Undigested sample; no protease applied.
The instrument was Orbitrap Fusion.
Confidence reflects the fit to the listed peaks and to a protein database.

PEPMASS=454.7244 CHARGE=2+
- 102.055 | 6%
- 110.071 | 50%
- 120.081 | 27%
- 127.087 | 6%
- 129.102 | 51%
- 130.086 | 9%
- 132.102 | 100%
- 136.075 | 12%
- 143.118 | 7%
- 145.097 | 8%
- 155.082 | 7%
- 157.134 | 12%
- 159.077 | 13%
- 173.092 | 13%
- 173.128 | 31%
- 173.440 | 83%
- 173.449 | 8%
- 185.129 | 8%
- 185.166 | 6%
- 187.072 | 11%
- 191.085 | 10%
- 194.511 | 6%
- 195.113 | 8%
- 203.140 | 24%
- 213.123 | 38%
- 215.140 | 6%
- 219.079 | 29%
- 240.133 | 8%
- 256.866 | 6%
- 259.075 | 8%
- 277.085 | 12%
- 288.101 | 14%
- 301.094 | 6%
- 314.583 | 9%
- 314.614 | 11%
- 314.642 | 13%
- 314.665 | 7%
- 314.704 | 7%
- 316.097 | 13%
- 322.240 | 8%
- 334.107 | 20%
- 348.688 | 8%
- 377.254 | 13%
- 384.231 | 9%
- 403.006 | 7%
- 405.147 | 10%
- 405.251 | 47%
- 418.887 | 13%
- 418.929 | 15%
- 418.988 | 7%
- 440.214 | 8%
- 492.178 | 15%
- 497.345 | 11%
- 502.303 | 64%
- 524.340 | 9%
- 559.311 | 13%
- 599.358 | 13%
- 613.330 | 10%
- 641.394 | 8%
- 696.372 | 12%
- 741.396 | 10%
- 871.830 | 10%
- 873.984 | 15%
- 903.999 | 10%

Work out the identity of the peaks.
y(1) = 132.10, y(2) = 203.14, b(3) = 334.11, b(5) = 492.18, b(3)-H2O = 316.10, a(2) = 159.08, b(2) = 187.07, b(4) = 405.15, y(2)-H2O = 185.13, imm. E = 102.06

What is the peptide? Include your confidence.
GEM[+15.9949]ASLTAI (98%)

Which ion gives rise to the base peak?
m/z 132.102 is due to y(1), that is, the last residue (I), charge 1+.

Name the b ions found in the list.
b2, b3, b4 and b5.